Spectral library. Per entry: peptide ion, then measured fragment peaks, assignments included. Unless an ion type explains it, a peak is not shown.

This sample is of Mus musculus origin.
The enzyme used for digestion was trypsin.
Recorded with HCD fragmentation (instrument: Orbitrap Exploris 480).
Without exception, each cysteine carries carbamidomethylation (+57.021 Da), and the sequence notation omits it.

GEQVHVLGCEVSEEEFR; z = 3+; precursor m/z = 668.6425
* 110.071  65.4 <immonium H>
* 120.081  5.1 <immonium F>
* 133.043  7.0 <immonium C(cam)>
* 159.077  5.7 <a2>
* 175.119  7.7 <y1>
* 187.072  6.9 <b2>
* 217.082  6.4 <int(SE)>
* 218.060  6.1 <int(GC)>
* 315.128  5.2 <b3>
* 322.187  9.9 <y2>
* 347.103  5.2 <int(GCE)>
* 451.230  13.9 <y3>
* 551.255  9.3 <b5>
* 555.258  7.4 <b10²⁺>
* 580.271  24.2 <y4>
* 650.324  16.3 <b6>
* 709.316  21.3 <y5>
* 763.408  20.9 <b7>
* 778.342  5.1 <y6-H2O>
* 779.334  18.7 <y6-NH3>
* 796.347  100.0 <y6>
* 820.428  11.0 <b8>
* 836.385  6.0 <y14-H2O²⁺>
* 895.420  26.2 <y7>
* 980.470  13.0 <b9>
* 1024.458  10.4 <y8>
* 1109.508  28.4 <b10>
Assignment confidence: secure, 99%

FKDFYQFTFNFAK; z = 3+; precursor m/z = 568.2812
* 120.081  100.0 <immonium F>
* 129.103  30.2 <y1-H2O>
* 136.076  51.7 <immonium Y>
* 147.113  9.7 <y1>
* 218.149  6.7 <y2>
* 262.118  7.8 <int(FN)>
* 276.172  7.9 <b2>
* 365.220  10.8 <y3>
* 391.199  9.2 <b3>
* 479.267  15.3 <y4>
* 492.756  4.9 <y8-H2O²⁺>
* 510.235  5.3 <int(FTFN)>
* 538.270  11.5 <b4>
* 609.313  8.4 <y5-NH3>
* 626.332  28.3 <y5>
* 673.334  5.4 <a5>
* 701.333  8.7 <b5>
* 727.378  36.3 <y6>
* 829.387  7.4 <b6>
* 856.441  6.0 <y7-H2O>
* 874.451  25.3 <y7>
* 985.480  5.3 <y8-NH3>
Assignment confidence: secure, 99%

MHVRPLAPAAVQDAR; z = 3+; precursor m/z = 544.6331
* 110.071  19.9 <immonium H>
* 141.102  48.4 <int(AP-CO)>
* 169.097  77.1 <int(AP)>
* 175.119  24.8 <y1>
* 240.134  14.3 <int(APA)>
* 241.111  11.2 <a2>
* 246.156  86.9 <y2>
* 269.107  47.4 <b2>
* 361.183  14.0 <y3>
* 367.711  20.1 <b6²⁺>
* 403.229  41.1 <b7²⁺>
* 414.223  51.2 <y8²⁺>
* 451.754  16.0 <b8²⁺>
* 487.274  40.9 <b9²⁺>
* 489.243  39.2 <y4>
* 500.950  22.0 <y14³⁺>
* 522.793  17.7 <b10²⁺>
* 588.310  36.6 <y5>
* 632.857  15.2 <y12²⁺>
* 659.344  68.6 <y6>
* 682.396  75.7 <y13²⁺>
* 730.378  57.3 <y7>
* 734.420  12.4 <b6>
* 750.922  35.4 <y14²⁺>
* 751.426  36.0 <y14²⁺ M+1>
* 777.460  32.5 <a7>
* 805.450  100.0 <b7>
* 827.438  62.6 <y8>
* 973.543  13.7 <b9>
* 1044.570  18.3 <b10>
Assignment confidence: secure, 99%

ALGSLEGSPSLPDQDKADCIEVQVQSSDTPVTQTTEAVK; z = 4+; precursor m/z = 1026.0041
* 129.102  10.6 <y1-H2O>
* 147.113  26.3 <y1>
* 157.134  14.8 <a2>
* 169.134  9.9 <int(PV-CO)>
* 197.129  11.3 <int(PV)>
* 228.134  21.1 <int(VQ)>
* 311.174  10.8 <b4-H2O>
* 329.186  11.7 <b4>
* 537.296  47.6 <y10²⁺>
* 571.300  10.5 <b6>
* 587.817  12.6 <y11²⁺>
* 648.351  13.7 <y6>
* 697.350  21.6 <b8-H2O>
* 715.364  13.7 <b8>
* 776.413  13.1 <y7>
* 877.463  35.4 <y8>
* 881.448  10.5 <b10-H2O>
* 899.434  11.1 <b10>
* 976.518  10.6 <y9>
* 994.505  21.6 <b11-H2O>
* 1012.528  34.8 <b11>
* 1073.589  100.0 <y10>
* 1092.527  30.2 <b21²⁺>
* 1142.047  14.0 <b22²⁺>
* 1160.552  10.0 <y21²⁺>
* 1174.642  26.8 <y11>
* 1206.082  18.6 <b23²⁺>
* 1289.648  16.6 <y12>
* 1376.685  14.5 <y13>
* 1377.691  18.9 <y13 M+1>
* 1463.730  34.1 <y14>
Assignment confidence: secure, 99%